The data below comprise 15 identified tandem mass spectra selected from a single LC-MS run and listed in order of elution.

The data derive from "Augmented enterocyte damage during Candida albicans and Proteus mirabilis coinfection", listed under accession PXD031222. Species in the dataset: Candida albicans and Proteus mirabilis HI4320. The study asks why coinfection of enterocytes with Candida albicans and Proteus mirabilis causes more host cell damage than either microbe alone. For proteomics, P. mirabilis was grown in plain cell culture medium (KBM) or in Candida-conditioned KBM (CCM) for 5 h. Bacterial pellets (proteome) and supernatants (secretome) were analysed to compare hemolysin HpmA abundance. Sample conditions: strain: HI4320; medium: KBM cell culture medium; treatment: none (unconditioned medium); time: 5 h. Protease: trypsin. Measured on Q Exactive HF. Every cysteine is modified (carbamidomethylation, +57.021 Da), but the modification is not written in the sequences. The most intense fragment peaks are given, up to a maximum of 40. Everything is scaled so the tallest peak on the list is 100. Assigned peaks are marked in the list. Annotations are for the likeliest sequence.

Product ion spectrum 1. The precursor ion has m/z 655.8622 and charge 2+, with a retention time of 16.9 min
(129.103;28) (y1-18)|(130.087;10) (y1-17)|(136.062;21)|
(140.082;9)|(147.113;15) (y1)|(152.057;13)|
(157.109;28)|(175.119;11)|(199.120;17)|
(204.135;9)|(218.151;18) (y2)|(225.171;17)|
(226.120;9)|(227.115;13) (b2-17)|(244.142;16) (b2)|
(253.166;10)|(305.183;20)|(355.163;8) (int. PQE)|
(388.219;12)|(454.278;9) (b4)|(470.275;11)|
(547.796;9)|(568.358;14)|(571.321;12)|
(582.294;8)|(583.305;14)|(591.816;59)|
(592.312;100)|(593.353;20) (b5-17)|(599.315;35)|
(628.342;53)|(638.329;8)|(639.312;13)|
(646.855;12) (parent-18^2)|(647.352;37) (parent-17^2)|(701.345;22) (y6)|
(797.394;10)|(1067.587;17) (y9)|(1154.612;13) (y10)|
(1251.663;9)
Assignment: RSPIRPQEEAK
Probability: 99%
Also possible: none

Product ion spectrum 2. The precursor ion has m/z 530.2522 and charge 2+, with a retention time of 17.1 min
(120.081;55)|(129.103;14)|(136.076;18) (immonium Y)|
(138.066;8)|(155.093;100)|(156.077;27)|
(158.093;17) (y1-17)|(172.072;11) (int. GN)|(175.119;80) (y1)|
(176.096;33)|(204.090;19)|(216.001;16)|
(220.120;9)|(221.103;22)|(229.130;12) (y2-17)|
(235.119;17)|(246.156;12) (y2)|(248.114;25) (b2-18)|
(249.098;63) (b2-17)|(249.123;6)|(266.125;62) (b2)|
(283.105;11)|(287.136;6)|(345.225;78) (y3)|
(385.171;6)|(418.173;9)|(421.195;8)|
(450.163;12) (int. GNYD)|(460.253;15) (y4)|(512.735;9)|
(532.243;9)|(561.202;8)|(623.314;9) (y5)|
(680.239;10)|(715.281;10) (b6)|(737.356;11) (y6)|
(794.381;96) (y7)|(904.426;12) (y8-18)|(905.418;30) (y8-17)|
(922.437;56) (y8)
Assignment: HQGNYDVAR
Probability: 99%
Also possible: none

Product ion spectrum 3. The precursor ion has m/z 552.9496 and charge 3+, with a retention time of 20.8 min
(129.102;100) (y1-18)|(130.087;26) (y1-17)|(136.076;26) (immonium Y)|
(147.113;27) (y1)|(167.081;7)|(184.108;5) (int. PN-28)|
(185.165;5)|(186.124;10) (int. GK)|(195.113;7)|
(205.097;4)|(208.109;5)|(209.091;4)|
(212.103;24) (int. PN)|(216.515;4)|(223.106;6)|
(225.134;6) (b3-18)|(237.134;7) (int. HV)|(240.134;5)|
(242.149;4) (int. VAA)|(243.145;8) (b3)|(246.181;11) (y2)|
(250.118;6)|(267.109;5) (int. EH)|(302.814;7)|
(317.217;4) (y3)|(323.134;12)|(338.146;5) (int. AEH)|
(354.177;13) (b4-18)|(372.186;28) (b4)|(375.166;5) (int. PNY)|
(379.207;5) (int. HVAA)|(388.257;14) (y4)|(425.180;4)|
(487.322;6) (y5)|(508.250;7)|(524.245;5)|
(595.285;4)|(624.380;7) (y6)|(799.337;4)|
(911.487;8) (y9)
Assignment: GGKEPNYSAEHVAAVK
Probability: 99%
Also possible: none

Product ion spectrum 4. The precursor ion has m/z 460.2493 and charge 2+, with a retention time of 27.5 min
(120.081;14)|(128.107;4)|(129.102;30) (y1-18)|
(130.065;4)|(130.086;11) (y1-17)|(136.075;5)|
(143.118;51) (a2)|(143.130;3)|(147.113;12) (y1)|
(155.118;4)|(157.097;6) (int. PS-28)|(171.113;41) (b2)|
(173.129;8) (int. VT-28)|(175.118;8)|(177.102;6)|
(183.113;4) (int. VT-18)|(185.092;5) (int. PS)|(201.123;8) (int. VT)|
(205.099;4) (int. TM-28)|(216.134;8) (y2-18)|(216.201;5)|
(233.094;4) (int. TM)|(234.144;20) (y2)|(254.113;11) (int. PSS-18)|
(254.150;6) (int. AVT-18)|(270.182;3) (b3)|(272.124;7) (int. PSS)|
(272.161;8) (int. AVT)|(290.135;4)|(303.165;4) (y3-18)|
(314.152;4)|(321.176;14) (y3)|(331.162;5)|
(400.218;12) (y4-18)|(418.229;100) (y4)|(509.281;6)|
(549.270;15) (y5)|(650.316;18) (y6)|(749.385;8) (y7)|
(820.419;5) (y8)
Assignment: VAVTMPSSK
Probability: 99%
Also possible: none

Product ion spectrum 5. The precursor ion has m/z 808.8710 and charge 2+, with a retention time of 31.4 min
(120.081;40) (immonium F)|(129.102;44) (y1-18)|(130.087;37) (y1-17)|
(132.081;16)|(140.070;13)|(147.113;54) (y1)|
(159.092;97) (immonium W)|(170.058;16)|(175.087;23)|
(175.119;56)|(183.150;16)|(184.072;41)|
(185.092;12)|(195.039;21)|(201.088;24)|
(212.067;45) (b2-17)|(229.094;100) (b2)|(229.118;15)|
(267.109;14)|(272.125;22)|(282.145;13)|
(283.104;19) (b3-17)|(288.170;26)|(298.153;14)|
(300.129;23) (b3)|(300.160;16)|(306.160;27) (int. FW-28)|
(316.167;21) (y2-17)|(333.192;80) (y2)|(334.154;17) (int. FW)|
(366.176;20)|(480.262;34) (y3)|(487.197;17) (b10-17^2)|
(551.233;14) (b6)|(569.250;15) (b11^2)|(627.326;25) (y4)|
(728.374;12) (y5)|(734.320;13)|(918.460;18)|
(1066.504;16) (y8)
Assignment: NNAGGHSNHTFFWK
Probability: 99%
Also possible: none

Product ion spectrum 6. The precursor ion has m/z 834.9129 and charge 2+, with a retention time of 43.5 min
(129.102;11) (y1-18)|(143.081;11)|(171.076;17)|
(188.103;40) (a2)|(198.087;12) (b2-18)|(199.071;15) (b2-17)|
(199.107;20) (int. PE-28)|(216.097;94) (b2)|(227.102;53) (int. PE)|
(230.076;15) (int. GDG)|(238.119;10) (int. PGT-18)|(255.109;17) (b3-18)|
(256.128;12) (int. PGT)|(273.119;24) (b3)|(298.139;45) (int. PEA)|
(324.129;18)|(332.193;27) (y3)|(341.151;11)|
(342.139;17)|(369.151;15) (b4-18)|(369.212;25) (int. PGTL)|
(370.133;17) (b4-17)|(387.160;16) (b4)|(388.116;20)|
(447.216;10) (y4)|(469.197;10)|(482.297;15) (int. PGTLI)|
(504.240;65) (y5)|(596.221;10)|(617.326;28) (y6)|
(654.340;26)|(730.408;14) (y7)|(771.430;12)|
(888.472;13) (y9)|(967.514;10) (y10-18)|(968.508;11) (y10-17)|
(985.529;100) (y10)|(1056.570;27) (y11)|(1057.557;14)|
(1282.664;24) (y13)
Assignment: NTGNPEAPGTLIGDGQK
Probability: 99%
Also possible: none

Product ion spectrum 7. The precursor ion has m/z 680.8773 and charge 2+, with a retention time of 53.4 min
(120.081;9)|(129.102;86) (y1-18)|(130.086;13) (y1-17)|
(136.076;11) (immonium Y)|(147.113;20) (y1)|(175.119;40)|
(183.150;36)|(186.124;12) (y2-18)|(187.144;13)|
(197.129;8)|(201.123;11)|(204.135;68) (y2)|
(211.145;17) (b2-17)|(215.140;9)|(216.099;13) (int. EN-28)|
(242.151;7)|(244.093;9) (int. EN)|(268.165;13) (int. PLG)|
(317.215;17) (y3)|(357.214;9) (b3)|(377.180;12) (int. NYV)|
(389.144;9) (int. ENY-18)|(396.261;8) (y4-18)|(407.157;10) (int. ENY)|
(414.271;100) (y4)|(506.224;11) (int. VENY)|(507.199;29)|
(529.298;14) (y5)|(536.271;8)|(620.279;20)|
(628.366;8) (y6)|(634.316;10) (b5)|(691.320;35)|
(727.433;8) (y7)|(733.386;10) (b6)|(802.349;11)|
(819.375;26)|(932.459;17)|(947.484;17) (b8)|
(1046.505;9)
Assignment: KVENYVVDPLGK
Probability: 99%
Also possible: none

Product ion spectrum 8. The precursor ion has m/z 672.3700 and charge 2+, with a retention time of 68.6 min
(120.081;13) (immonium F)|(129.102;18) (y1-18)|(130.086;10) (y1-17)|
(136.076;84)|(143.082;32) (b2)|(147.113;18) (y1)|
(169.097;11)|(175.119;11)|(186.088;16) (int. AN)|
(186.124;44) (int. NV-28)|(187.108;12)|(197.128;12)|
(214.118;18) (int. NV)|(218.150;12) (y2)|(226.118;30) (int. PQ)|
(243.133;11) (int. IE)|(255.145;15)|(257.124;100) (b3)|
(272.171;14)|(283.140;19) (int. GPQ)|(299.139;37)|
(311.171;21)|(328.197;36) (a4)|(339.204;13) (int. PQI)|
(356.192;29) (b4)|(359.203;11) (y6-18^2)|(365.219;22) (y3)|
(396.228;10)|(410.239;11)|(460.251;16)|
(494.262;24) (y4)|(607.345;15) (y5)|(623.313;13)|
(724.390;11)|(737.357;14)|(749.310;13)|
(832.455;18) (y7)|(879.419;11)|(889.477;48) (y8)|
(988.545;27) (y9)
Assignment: AANVVGPQIEFAK
Probability: 99%
Also possible: none
Likely interfering peptide: QEEHIELIASENYTSPR (3+), giving 175.119: y1; 272.171: y2; 460.251: y4; 623.313: y5; 737.357: y6; 879.419: b7

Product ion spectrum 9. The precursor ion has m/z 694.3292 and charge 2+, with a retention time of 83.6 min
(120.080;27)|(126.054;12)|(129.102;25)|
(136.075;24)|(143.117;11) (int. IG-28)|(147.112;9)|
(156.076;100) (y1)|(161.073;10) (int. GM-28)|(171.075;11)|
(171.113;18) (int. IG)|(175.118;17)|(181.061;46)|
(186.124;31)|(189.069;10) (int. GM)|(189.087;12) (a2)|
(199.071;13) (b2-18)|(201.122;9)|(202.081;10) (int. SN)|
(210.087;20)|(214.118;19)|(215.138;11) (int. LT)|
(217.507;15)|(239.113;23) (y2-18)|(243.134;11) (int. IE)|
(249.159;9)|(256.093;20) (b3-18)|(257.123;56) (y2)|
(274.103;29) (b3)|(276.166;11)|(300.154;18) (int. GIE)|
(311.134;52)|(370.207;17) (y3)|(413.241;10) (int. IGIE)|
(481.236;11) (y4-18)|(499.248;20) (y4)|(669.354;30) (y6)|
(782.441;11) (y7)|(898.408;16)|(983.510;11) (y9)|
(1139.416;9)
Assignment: ESGMSNIGIELTH
Probability: 99%
Also possible: none

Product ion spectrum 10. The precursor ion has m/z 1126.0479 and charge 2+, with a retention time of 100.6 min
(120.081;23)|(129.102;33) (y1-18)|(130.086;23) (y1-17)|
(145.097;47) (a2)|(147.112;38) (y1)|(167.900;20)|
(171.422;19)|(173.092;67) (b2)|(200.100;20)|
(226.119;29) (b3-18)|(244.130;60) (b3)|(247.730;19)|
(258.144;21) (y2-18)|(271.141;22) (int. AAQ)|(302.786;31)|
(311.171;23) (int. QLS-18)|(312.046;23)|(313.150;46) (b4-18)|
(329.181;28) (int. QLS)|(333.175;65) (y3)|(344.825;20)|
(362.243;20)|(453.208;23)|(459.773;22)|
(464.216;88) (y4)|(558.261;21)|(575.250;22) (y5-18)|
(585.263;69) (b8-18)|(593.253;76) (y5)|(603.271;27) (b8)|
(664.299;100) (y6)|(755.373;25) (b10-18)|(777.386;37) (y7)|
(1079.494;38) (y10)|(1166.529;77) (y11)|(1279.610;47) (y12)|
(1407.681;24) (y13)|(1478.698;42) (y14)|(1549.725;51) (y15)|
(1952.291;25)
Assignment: TAASSAGGVAAQLSSSQLAEMGEK
Probability: 99%
Also possible: none

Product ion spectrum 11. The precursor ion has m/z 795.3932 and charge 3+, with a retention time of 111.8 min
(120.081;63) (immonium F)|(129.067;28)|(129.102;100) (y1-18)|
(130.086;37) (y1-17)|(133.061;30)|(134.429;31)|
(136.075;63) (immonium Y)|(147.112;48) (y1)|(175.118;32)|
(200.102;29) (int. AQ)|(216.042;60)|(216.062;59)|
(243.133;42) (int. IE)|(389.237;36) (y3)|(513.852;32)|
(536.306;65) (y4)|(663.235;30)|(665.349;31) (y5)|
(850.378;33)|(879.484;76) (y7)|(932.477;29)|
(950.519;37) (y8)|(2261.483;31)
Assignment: VKESQYDDAAAQQATIEFLEK
Probability: 90%
Also possible: none

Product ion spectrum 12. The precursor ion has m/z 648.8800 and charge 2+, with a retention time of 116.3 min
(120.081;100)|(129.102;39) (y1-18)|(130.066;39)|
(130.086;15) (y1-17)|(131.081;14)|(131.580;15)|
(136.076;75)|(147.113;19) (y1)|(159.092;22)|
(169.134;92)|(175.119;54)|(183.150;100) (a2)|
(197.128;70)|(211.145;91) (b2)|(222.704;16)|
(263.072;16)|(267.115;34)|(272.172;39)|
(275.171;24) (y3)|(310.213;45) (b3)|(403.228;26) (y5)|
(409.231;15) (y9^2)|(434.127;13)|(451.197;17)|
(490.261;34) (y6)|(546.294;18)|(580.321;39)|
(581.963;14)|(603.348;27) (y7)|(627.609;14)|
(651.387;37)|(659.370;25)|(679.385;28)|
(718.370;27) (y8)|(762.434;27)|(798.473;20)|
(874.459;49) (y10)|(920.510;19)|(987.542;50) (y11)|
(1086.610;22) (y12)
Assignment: LPVLGVDLSGAGAK
Probability: 99%
Also possible: none

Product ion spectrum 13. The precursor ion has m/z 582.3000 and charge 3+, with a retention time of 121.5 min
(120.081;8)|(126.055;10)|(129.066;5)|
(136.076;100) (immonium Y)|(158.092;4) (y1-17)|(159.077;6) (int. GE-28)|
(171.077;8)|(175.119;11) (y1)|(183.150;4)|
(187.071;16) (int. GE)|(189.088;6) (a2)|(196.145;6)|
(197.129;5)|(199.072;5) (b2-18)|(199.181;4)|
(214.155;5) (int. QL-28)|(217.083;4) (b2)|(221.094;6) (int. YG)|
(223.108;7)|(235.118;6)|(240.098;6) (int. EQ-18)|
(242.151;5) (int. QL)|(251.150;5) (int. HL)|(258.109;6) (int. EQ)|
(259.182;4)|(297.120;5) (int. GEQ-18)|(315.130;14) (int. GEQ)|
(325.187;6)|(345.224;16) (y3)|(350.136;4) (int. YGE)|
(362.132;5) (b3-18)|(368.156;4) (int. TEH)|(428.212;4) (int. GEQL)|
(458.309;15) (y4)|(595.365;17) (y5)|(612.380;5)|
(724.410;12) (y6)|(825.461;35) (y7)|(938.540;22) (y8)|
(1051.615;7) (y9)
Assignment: ESYGEQLITEHLGLR
Probability: 99%
Also possible: none

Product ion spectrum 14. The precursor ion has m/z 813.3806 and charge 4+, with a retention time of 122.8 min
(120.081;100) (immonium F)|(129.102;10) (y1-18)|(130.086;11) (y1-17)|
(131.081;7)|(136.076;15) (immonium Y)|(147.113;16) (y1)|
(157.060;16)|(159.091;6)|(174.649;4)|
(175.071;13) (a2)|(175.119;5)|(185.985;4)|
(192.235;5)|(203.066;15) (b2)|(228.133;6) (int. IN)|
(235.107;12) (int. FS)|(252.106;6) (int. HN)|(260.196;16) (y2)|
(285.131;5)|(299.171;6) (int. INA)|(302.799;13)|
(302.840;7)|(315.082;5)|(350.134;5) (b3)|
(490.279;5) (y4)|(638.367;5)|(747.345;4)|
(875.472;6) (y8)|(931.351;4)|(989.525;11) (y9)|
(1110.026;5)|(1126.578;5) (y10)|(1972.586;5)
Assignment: SDFSGYDHNEQQGTINAIFHNGQTVTELK
Probability: 90%
Also possible: none

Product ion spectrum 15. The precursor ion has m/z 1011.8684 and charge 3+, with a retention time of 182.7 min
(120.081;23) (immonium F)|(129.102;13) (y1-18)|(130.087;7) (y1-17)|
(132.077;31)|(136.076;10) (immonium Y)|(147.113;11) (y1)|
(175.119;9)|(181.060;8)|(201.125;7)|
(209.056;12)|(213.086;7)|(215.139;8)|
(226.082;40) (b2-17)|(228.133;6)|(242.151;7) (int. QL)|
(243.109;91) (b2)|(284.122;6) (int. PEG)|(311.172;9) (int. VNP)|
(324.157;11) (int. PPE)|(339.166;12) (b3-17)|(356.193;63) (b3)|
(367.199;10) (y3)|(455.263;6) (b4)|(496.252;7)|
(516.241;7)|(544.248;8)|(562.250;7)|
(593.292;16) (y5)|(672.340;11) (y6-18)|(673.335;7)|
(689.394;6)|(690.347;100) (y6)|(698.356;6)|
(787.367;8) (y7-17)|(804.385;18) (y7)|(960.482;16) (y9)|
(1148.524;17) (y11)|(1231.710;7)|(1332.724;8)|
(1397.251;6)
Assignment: NQLVSAYIRPLVFIGDVGMGVNPPEGYK
Probability: 90%
Also possible: none